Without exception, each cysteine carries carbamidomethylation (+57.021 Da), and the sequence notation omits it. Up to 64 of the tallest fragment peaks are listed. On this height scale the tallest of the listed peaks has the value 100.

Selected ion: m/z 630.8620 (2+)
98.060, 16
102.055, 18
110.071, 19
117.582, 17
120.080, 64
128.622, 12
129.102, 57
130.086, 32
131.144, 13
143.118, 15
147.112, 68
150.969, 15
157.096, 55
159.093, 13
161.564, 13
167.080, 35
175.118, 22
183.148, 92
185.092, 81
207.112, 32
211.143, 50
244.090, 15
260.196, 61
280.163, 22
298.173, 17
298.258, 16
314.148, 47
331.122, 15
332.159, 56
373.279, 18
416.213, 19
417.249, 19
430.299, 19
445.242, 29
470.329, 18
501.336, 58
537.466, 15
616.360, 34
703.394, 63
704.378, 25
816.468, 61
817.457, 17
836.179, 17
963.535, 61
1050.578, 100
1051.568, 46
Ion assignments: 147.112 -> y1+, 260.196 -> y2+, 373.279 -> y3+, 430.299 -> y4+, 501.336 -> y5+, 616.360 -> y6+, 703.394 -> y7+, 816.468 -> y8+, 963.535 -> y9+, 1050.578 -> y10+, 211.143 -> b2+, 298.173 -> b3+, 445.242 -> b4+, 129.102 -> y1-H2O+, 130.086 -> y1-NH3+, 280.163 -> b3-H2O+, 183.148 -> a2+, 417.249 -> a4+, 157.096 -> PS-CO internal, 167.080 -> PS-H2O internal, 185.092 -> PS internal, 244.090 -> DAG internal, 314.148 -> PSF-H2O internal, 331.122 -> SDAG internal, 332.159 -> PSF internal, 120.080 -> immonium F
Possible peptides:
  LPSFLSDAGILK, 99%
Monoisotopic mass: 1259.7125 Da; Intensity explained: 77%; Cleavages seen: 10 of 11

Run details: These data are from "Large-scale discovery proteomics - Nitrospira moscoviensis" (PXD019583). Source species: Nitrospira moscoviensis. The sample: run type: fraction series; strain: M-1; genome: NZ_CP011801.1; material: cells; medium: NOB mineral salts medium with nitrite; setting: membrane bioreactor, steady state; extract: soluble protein fraction, high pH reversed-phase fractionated; fraction: high pH fraction 7. The proteins had been digested by trypsin. The instrument was Q Exactive.